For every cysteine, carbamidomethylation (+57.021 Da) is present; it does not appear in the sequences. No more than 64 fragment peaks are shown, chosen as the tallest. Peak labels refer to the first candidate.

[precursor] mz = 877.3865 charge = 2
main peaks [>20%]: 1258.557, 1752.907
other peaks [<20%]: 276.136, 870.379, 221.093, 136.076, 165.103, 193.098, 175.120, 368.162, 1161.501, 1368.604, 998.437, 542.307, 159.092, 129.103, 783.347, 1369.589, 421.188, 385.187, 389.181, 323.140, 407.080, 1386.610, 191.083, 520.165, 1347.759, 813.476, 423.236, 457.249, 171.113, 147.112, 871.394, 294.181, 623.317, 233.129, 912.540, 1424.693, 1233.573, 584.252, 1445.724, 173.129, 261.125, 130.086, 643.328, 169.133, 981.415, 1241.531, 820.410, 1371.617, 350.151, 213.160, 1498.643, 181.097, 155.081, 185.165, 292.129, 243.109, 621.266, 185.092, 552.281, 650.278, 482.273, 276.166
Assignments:
136.076	immonium Y
175.120	y1
193.098	a2
221.093	b2
233.129	int. PY-CO
261.125	int. PY
276.136	int. FQ
276.166	y2
292.129	int. YQ
350.151	b3-H2O
368.162	b3
389.181	int. QPY
423.236	y3
552.281	y4
621.266	y10-NH3(2+)
623.317	y5
783.347	y6
870.379	y7
981.415	y8-NH3
998.437	y8
1161.501	y9
1241.531	y10-NH3
1258.557	y10
1368.604	y11-H2O
1369.589	y11-NH3
1386.610	y11
Ranked matches: {"GYFQPYQSCAEFTR": "99%"}
Monoisotopic mass: 1752.7566 Da
Error: +1.0 ppm
Explained intensity: 60%
Bonds covered: 12 of 13
Organism: Streptomyces rimosus
Observed mass: 1752.758 Da

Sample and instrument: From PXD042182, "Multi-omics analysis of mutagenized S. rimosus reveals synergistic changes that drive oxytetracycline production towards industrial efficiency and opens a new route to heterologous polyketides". Taxon: Streptomyces rimosus subsp. rimosus. Multi-omics comparison of wild-type Streptomyces rimosus with a classical-mutagenesis oxytetracycline hyperproducer, and a derivative in which the oxytetracycline cluster was deleted, grown in mannitol minimal medium. Label-free proteomes were taken during the oxytetracycline production phase (24 h) in biological triplicates. The runs here are MaxQuant peak-list partitions that each contain spectra from all samples. Sample details: material: cells. The digesting enzyme was trypsin. Tandem mass spectra were obtained on Q Exactive HF. Fragment peaks have been charge-reduced to 1+ wherever their charge could be determined.